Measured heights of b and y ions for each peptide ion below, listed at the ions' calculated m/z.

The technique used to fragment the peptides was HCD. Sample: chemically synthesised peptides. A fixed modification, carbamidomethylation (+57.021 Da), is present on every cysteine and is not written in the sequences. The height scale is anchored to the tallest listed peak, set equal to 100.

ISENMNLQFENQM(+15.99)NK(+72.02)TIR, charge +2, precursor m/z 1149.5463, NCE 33
175.119(82) "y1"
201.123(13) "b2"
288.203(23) "y2"
389.251(51) "y3"
444.209(26) "b4"
575.249(20) "b5"
589.367(23) "y4"
689.292(47) "b6"
703.410(32) "y5"
802.376(17) "b7"
850.445(28) "y6"
1092.547(65) "y8"
1221.589(72) "y9"
1368.658(100) "y10"
1496.716(76) "y11"
1609.800(16) "y12"
1723.843(23) "y13"

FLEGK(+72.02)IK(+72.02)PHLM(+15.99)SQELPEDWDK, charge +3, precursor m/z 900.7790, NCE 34
147.113(23) "y1"
261.160(57) "b2"
262.140(22) "y2"
390.202(8) "b3"
448.219(32) "y3"
563.246(25) "y4"
789.341(100) "y6"
822.372(25) "y13^2+"
870.898(39) "y14^2+"
902.425(20) "y7"
970.957(21) "y15^2+"
1027.499(15) "y16^2+"
1031.468(9) "y8"
1156.067(15) "y18^2+"
1220.589(11) "y19^2+"
1246.559(12) "y10"
1393.594(7) "y11"
1506.678(7) "y12"
1740.790(16) "y14"

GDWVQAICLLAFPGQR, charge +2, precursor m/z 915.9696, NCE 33
173.056(2) "b2"
175.119(22) "y1"
303.178(2) "y2"
359.135(40) "b3"
360.199(3) "y3"
457.252(100) "y4"
458.203(10) "b4"
586.262(4) "b5"
604.320(47) "y5"
657.299(11) "b6"
675.357(47) "y6"
687.372(2) "y12^2+"
770.383(5) "b7"
788.441(28) "y7"
901.525(18) "y8"
1043.498(3) "b9"
1061.556(86) "y9"
1174.640(50) "y10"
1245.677(58) "y11"
1373.736(46) "y12"
1472.804(5) "y13"

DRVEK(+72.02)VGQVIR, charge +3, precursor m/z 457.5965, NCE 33
175.119(24) "y1"
272.135(5) "b2"
288.203(13) "y2"
350.685(12) "b5^2+"
371.204(5) "b3"
387.271(26) "y3"
400.219(1) "b6^2+"
428.730(1) "b7^2+"
436.272(1) "y7^2+"
500.246(36) "b4"
515.330(21) "y4"
572.352(100) "y5"
671.420(22) "y6"
700.362(57) "b5"
799.431(7) "b6"
856.452(5) "b7"
871.536(1) "y7"
984.511(3) "b8"

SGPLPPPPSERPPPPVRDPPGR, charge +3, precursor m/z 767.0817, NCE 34
145.061(1) "b2"
175.119(6) "y1"
242.114(39) "b3"
355.198(5) "b4"
426.246(100) "y4"
452.250(3) "b5"
541.273(1) "y5"
549.303(1) "b6"
592.830(3) "y11^2+"
670.881(3) "y12^2+"
752.401(2) "b15^2+"
827.445(1) "y15^2+"
875.971(8) "y16^2+"
924.497(18) "y17^2+"
937.500(41) "b18^2+"
973.024(48) "y18^2+"
1029.566(3) "y19^2+"
1115.584(1) "b11"
1184.653(2) "y11"
1309.690(1) "b13"
1406.743(2) "b14"
1503.795(4) "b15"

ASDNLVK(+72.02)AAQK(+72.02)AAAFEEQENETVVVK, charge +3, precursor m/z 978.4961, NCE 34
147.113(100) "y1"
159.076(10) "b2"
173.128(72) "y3^2+"
246.181(56) "y2"
345.250(78) "y3"
388.146(17) "b4"
444.318(30) "y4"
501.230(79) "b5"
545.366(40) "y5"
600.299(49) "b6"
635.836(33) "b11^2+"
674.408(16) "y6"
788.451(44) "y7"
800.415(43) "b7"
871.452(43) "b8"
917.494(49) "y8"
932.470(12) "y16^2+"
942.489(27) "b9"
1045.552(33) "y9"
1070.548(42) "b10"
1174.595(62) "y10"
1270.664(13) "b11"
1303.638(48) "y11"
1450.706(48) "y12"
1521.743(23) "y13"
1592.780(19) "y14"
1663.817(10) "y15"

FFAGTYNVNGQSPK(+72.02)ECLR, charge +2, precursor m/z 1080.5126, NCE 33
175.119(93) "y1"
288.203(22) "y2"
295.144(100) "b2"
1146.557(50) "y9"
1794.844(33) "y15"

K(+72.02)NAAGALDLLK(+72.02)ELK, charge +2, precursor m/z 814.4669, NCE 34
147.113(17) "y1"
260.197(16) "y2"
315.166(79) "b2"
386.203(100) "b3"
389.239(11) "y3"
457.241(9) "b4"
585.299(4) "b6"
589.356(42) "y4"
702.440(17) "y5"
813.410(2) "b8"
815.524(26) "y6"
930.551(30) "y7"
1043.635(28) "y8"
1114.672(19) "y9"
1171.693(92) "y10"
1242.730(54) "y11"
1313.767(48) "y12"
1427.810(16) "y13"

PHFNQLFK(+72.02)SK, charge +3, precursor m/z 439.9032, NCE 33
118.063(1) "b2^2+"
147.113(15) "y1"
234.145(54) "y2"
235.119(94) "b2"
248.619(31) "b4^2+"
291.168(3) "y4^2+"
312.648(7) "b5^2+"
369.190(2) "b6^2+"
382.187(15) "b3"
434.261(70) "y3"
496.230(29) "b4"
581.329(100) "y4"
624.289(37) "b5"
694.413(13) "y5"
737.373(5) "b6"

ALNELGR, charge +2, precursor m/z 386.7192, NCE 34
175.119(100) "y1"
185.128(28) "b2"
232.140(16) "y2"
345.224(21) "y3"
474.267(16) "y4"
588.310(89) "y5"
701.394(4) "y6"

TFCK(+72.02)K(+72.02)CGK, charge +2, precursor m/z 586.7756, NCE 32
147.113(50) "y1"
204.134(98) "y2"
249.123(100) "b2"
485.212(1) "b6^2+"
809.386(1) "b5"

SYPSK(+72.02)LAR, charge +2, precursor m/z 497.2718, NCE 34
175.119(9) "y1"
246.156(3) "y2"
251.103(5) "b2"
280.182(1) "y4^2+"
323.698(1) "y5^2+"
359.240(7) "y3"
372.224(65) "y6^2+"
453.756(1) "y7^2+"
559.356(13) "y4"
646.388(44) "y5"
743.441(100) "y6"
906.504(1) "y7"

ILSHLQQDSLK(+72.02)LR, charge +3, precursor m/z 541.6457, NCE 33
175.119(89) "y1"
227.175(22) "b2"
288.203(47) "y2"
301.205(7) "y4^2+"
314.207(15) "b3"
451.266(33) "b4"
488.319(100) "y3"
511.767(80) "b9^2+"
564.350(19) "b5"
601.403(52) "y4"
655.365(28) "y10^2+"
688.435(93) "y5"
692.409(29) "b6"
698.881(30) "y11^2+"
755.423(36) "y12^2+"
803.462(68) "y6"
931.521(42) "y7"
935.495(8) "b8"
1059.579(50) "y8"
1172.663(45) "y9"